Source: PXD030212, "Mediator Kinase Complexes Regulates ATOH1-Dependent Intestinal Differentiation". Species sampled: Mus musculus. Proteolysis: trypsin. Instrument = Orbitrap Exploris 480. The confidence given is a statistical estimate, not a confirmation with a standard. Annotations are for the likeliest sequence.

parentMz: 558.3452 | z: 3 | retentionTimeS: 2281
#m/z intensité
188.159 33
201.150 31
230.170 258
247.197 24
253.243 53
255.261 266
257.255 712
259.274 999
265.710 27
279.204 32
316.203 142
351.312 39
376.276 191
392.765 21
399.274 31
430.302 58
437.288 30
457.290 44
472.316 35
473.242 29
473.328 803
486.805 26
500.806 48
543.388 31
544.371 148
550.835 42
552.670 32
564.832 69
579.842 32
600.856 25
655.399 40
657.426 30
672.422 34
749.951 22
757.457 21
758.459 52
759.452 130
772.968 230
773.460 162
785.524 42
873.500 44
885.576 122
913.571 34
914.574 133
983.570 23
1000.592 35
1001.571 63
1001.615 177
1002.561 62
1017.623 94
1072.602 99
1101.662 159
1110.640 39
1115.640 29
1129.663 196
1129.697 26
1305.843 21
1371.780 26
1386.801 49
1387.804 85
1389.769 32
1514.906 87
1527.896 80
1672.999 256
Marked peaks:
y1	376.276
y2	473.328
y3	544.371
y4	672.422
b5	1001.615
b6	1129.663
b7²⁺	600.856
y4-NH3	655.399
b3-H2O²⁺	399.274
a6	1101.662
p-NH3³⁺	552.670
tag ion	230.170
Leading candidate: (+229.16)-K(+229.16)LN(+0.98)DAQAPK(+229.16)
Estimated probability: 80%
Other candidates: (+229.16)-K(+229.16)LNDAQ(+0.98)APK(+229.16) (confidence 10%)
From protein: Immunoglobulin G-binding protein A (spa, P38507)
Observed mass: 1672.014 Da